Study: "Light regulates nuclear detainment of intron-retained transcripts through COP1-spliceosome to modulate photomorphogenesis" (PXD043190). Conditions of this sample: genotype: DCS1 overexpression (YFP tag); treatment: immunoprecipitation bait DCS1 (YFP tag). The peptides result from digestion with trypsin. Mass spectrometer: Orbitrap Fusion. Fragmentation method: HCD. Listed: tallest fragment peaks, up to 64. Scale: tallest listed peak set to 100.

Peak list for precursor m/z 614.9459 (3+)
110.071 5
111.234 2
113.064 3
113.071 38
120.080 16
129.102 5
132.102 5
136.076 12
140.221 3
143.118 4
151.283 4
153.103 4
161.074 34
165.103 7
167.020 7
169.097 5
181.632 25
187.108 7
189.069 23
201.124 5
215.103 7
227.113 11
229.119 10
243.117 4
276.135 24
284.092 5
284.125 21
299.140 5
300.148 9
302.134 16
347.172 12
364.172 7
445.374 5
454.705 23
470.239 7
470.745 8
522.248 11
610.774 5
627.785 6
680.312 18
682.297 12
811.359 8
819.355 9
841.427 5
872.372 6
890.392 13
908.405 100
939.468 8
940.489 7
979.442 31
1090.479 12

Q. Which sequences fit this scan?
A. GMVDSVFQAPMGTGTHHA [confident, 99%]

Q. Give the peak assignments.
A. y2 = 227.113; y3 = 364.172; y7 = 680.312; y8 = 811.359; y9 = 908.405; y9++ = 454.705; y10 = 979.442; y12++ = 627.785; b2 = 189.069; y9-H2O = 890.392; y11-NH3 = 1090.479; a2 = 161.074; internal AP = 169.097; internal SV = 187.108; internal VD = 215.103; internal FQ = 276.135; internal VDS-H2O = 284.125; internal VDS = 302.134; internal FQA = 347.172; imm. H = 110.071; imm. F = 120.080

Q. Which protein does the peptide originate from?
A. Ribulose bisphosphate carboxylase/oxygenase activase, chloroplastic (RCA, P10896), residues 90 to 107 (not unique: other genes encoding it, 1).